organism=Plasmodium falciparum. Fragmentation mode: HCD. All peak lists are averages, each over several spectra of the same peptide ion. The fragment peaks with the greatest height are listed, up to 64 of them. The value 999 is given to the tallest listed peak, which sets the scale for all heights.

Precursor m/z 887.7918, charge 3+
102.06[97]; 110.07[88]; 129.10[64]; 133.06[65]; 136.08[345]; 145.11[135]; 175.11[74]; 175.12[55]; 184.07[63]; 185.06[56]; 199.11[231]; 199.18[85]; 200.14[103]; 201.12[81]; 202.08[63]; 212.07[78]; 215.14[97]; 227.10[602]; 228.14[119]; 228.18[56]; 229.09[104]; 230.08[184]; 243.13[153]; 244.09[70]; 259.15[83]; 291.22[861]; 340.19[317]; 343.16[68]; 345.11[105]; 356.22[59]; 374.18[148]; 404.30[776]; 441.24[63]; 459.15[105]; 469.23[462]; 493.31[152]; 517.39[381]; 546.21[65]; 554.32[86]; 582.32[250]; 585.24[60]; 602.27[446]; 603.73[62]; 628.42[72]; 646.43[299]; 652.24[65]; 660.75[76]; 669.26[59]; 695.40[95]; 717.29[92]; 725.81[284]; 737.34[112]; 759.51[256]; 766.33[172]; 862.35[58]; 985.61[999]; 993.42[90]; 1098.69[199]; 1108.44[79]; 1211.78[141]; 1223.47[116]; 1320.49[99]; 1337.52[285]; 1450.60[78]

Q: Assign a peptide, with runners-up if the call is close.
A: (+144.10)-NDNNYNNDDNIIIPEIEILK(+144.10)
Confidence: 99%

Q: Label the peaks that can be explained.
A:
* 291.22 = y1
* 404.30 = y2
* 517.39 = y3
* 646.43 = y4
* 759.51 = y5
* 985.61 = y7
* 493.31 = y7 2+
* 1098.69 = y8
* 1211.78 = y9
* 259.15 = b1
* 374.18 = b2
* 602.27 = b4
* 993.42 = b7
* 1108.44 = b8
* 1223.47 = b9
* 1337.52 = b10
* 1450.60 = b11
* 628.42 = y4-H2O
* 585.24 = b4-NH3
* 862.35 = b6-NH3
* 1320.49 = b10-NH3
* 199.11 = internal-PE-CO
* 200.14 = internal-NI-CO
* 202.08 = internal-DN-CO
* 215.14 = internal-EI-CO
* 227.10 = internal-PE
* 228.14 = internal-NI
* 229.09 = internal-NN
* 230.08 = internal-DN
* 243.13 = internal-EI
* 340.19 = internal-IPE
* 343.16 = internal-DNI
* 345.11 = internal-NDD
* 356.22 = internal-IEI
* 459.15 = internal-NNDD
* 469.23 = internal-PEIE
* 582.32 = internal-PEIEI
* 695.40 = internal-PEIEIL
* 102.06 = immonium E
* 136.08 = immonium Y
* 145.11 = cleaved tag

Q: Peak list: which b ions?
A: b1, b2, b4, b7, b8, b9, b10 and b11.

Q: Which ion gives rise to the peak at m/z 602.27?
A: Peak at m/z 602.27, assigned b4: the first 4 residues (NDNN), charge 1+.

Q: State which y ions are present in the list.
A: y1, y2, y3, y4, y5, y7, y8 and y9.